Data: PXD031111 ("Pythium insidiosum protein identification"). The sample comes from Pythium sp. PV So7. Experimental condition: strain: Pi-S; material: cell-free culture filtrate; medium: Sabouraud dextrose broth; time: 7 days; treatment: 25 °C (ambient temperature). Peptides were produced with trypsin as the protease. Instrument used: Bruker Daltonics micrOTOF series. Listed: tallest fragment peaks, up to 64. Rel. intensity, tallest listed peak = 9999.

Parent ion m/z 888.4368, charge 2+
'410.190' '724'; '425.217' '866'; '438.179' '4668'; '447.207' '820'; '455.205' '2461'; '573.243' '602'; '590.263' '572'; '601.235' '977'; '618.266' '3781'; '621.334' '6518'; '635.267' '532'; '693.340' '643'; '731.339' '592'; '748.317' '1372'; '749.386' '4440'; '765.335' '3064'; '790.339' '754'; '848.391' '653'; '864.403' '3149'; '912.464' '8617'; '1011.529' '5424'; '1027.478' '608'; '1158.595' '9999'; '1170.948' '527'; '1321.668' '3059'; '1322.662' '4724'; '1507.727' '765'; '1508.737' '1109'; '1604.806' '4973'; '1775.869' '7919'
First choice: (+57.02)-NPWYFVYQPVSYR, 0.70 or something else, 0.30
Explained peaks:
| m/z | ion |
|---|---|
| 425.217 | y3 |
| 621.334 | y5 |
| 749.386 | y6 |
| 912.464 | y7 |
| 1011.529 | y8 |
| 1158.595 | y9 |
| 1321.668 | y10 |
| 1507.727 | y11 |
| 1604.806 | y12 |
| 455.205 | b3 |
| 618.266 | b4 |
| 765.335 | b5 |
| 864.403 | b6 |
| 1027.478 | b7 |
| 438.179 | b3-NH3 |
| 601.235 | b4-NH3 |
| 748.317 | b5-NH3 |
| 1775.869 | precursor |
| 447.207 | int(PWY) |
| 693.340 | int(PWYFV) |
| 1322.662 | y10 13C |
| 1508.737 | y11 13C |